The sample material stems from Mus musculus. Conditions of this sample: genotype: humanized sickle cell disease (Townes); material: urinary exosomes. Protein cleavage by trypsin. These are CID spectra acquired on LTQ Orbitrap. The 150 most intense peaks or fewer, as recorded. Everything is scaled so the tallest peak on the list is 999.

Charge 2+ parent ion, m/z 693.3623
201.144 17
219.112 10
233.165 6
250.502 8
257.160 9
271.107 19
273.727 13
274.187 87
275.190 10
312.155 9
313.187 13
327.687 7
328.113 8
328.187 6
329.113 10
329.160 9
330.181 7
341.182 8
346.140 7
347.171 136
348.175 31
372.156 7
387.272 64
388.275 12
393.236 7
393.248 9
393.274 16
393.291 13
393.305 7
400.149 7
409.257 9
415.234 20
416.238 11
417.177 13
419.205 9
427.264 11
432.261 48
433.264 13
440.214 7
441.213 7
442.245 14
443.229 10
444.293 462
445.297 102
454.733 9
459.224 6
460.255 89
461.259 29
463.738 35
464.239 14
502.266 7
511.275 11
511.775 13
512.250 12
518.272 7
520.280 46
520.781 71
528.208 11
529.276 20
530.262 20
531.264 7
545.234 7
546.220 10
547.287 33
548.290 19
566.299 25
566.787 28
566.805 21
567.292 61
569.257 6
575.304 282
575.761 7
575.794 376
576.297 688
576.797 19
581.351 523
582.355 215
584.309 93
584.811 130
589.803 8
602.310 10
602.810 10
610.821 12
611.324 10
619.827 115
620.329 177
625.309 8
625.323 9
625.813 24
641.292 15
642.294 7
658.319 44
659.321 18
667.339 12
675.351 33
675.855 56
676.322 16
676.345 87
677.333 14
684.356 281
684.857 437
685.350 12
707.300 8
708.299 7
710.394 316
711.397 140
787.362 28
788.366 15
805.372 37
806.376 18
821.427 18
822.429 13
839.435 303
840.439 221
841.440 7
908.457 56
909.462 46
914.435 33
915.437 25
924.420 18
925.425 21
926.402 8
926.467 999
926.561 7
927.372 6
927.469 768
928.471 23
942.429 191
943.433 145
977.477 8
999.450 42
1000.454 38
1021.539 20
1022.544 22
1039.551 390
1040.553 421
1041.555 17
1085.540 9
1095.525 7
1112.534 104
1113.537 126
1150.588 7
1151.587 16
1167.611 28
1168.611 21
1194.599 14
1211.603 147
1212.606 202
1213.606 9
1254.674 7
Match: FAQLSEEHGIVR
ID confidence: 0.99
Next best: none in contention
Modified residues: none
Formula: C61H96N18O19
Theoretical neutral mass: 1384.7099 Da
Error: +0.1 ppm
Bond coverage: 11 of 11
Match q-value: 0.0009
Organism: Mus musculus
Residues whose order the peaks leave open: none
Peak assignments: y2 +VR = 274.19, y3 +I = 387.27, y4 +G = 444.29, y5 +H = 581.35, y6 +E = 710.39, y7 +E = 839.44, y8 +S = 926.47, y8++ = 463.74, y9 +L = 1039.55, y9++ = 520.28, y10 +Q = 1167.61, y10++ = 584.31, y11++ +A = 619.83, b2 +FA = 219.11, b3 +Q = 347.17, b4 +L = 460.26, b5 +S = 547.29, b7 +EE = 805.37, b8 +H = 942.43, b9 +G = 999.45, b10 +I = 1112.53, b11 +V = 1211.60, y2-NH3 = 257.16, y4-NH3 = 427.26, y7-H2O = 821.43, y8-H2O = 908.46, y8-H2O++ = 454.73, y9-H2O = 1021.54, y9-H2O++ = 511.28, y10-NH3 = 1150.59, y10-H2O++ = 575.30, y10-NH3++ = 575.79, y11-H2O++ = 610.82, b3-H2O = 329.16, b4-H2O = 442.25, b4-NH3 = 443.23, b5-H2O = 529.28, b5-NH3 = 530.26, b6-H2O = 658.32, b7-H2O = 787.36, b8-H2O = 924.42, a4 = 432.26, a8 = 914.44, precursor-H2O++ = 684.36, AQL internal = 313.19, y2 isotope = 275.19, b3 isotope = 348.18, y3 isotope = 388.28, a4 isotope = 433.26, y4 isotope = 445.30, b4 isotope = 461.26, y8++ isotope = 464.24, y9-H2O++ isotope = 511.78, b5-NH3 isotope = 531.26, b5 isotope = 548.29, y5 isotope = 582.36, y10++ isotope = 584.81, y11-H2O++ isotope = 611.32, b6-H2O isotope = 659.32, precursor-H2O++ isotope = 684.86, y6 isotope = 711.40, b7-H2O isotope = 788.37, b7 isotope = 806.38, y7-H2O isotope = 822.43, y7 isotope = 840.44, y7 2nd isotope = 841.44, y8-H2O isotope = 909.46, a8 isotope = 915.44, b8-H2O isotope = 925.43, y8 isotope = 927.47, y8 2nd isotope = 928.47, b8 isotope = 943.43, b9 isotope = 1000.45, y9-H2O isotope = 1022.54, y9 isotope = 1040.55, y9 2nd isotope = 1041.56, b10 isotope = 1113.54, y10 isotope = 1168.61, b11 isotope = 1212.61, b11 2nd isotope = 1213.61